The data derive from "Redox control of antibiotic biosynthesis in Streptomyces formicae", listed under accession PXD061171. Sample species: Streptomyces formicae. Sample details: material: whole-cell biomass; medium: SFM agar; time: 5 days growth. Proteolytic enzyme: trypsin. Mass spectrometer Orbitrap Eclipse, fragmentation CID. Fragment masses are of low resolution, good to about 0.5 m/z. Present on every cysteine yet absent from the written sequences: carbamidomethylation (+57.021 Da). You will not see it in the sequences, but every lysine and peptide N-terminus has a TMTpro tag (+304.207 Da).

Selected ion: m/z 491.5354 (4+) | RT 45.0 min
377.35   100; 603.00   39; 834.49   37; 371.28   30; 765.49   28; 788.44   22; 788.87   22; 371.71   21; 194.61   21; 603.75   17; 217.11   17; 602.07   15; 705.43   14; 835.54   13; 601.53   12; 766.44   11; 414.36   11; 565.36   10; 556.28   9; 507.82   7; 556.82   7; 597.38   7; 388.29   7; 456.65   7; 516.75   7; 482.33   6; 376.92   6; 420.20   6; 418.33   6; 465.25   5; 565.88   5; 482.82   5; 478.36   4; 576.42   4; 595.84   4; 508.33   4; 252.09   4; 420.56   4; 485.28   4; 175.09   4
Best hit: LASEEPPKN[Deamidated]GRR 99%
Formula: C72[13C]14H145N21[15N]4O26 | Calculated monoisotopic mass: 1962.1144 Da | Mass error: -1.0 ppm | Intensity explained: 50% | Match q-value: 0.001 | Stretches of unproven order: A2-S3, P7-N9, G10-R11
Peaks accounted for: y1 at 175.09, y3 at 388.29, y3++ at 194.61, y6++ at 516.75, y7++ at 565.36, y7+++ at 377.35, b1 at 418.33, b3 at 576.42, b4 at 705.43, b5 at 834.49, b9++ at 788.44, y3-NH3 at 371.28, y4-H2O at 485.28, b5 M+1 at 835.54